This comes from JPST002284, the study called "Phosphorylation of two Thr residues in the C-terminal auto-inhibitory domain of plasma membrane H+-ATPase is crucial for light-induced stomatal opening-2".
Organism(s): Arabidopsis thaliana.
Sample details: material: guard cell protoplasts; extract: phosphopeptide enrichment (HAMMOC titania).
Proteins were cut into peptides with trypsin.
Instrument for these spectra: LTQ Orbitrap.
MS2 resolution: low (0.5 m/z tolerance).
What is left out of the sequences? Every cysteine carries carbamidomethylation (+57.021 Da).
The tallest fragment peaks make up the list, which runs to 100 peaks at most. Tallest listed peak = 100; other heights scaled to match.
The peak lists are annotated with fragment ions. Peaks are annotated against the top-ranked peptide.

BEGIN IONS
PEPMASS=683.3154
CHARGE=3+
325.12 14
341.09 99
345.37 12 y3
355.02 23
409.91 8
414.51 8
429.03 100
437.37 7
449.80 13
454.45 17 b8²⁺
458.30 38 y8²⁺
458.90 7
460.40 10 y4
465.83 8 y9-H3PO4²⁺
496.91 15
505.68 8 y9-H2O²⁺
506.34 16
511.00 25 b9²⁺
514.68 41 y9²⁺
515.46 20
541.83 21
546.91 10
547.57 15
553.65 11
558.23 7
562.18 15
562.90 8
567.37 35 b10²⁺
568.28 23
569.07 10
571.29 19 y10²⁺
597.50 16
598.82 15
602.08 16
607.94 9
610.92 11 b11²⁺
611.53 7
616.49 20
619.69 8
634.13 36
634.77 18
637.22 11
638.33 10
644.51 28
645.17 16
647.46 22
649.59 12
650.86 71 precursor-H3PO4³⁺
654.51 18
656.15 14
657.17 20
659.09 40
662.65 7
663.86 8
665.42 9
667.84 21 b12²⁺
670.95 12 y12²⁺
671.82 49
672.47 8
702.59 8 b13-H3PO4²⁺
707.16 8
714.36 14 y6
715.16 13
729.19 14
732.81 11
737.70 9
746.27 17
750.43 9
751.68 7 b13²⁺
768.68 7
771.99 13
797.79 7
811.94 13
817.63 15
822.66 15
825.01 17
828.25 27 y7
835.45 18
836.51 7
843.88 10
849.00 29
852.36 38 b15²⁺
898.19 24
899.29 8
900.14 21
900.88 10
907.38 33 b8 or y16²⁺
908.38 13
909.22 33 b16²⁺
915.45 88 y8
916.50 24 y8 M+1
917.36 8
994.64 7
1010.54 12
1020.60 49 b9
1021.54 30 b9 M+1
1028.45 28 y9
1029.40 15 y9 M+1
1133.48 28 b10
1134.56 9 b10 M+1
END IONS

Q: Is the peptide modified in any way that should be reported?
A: Yes. Modification list: phosphorylation on S13.

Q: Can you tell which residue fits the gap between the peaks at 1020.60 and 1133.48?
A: Difference 112.88, in line with leucine or isoleucine (L/I) (residue mass 113.08).

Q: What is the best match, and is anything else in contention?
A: AYEKTDQAILSNS(ph)SDLGR (0.85); alternatively AYEKTDQAILSNSS(ph)DLGR (0.10)
Positional isomers that this scan does not fully resolve.